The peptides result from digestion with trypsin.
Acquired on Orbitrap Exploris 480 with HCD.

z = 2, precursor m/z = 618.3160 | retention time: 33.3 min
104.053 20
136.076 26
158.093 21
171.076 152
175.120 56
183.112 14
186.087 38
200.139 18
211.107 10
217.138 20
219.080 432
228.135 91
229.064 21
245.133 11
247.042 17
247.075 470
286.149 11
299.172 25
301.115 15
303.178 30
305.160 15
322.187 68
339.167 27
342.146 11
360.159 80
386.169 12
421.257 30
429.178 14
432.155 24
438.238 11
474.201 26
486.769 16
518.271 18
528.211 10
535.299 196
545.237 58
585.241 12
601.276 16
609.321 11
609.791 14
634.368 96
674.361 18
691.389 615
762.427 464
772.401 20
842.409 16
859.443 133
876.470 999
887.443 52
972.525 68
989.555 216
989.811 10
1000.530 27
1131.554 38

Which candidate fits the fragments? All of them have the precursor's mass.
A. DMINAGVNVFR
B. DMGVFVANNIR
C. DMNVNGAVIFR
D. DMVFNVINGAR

Option A: DMINAGVNVFR. Count of matched b and y ions: 13 for A, 3 for B, 4 for C and 4 for D.

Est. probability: 99%
Ions assigned:
- y8, 876.470
- y6, 691.389
- b2, 247.075
- y7, 762.427
- a2, 219.080
- y9, 989.555
- y4, 535.299
- y8-NH3, 859.443
- y5, 634.368
- IN internal, 228.135
- b3, 360.159
- y9-NH3, 972.525
- y2, 322.187
- b5, 545.237
- y1, 175.120
- NA internal, 186.087
- y3, 421.257
- b4, 474.201
- INA internal, 299.172
- b2-H2O, 229.064
- y1-NH3, 158.093
- Imm-M, 104.053
- MI-CO internal, 217.138
- IN-CO internal, 200.139
- y6-NH3, 674.361
- y4-NH3, 518.271
- y9-NH3²⁺, 486.769
- y2-NH3, 305.160
- b6-NH3, 585.241
- b3-H2O, 342.146
- MI internal, 245.133
- b5-NH3, 528.211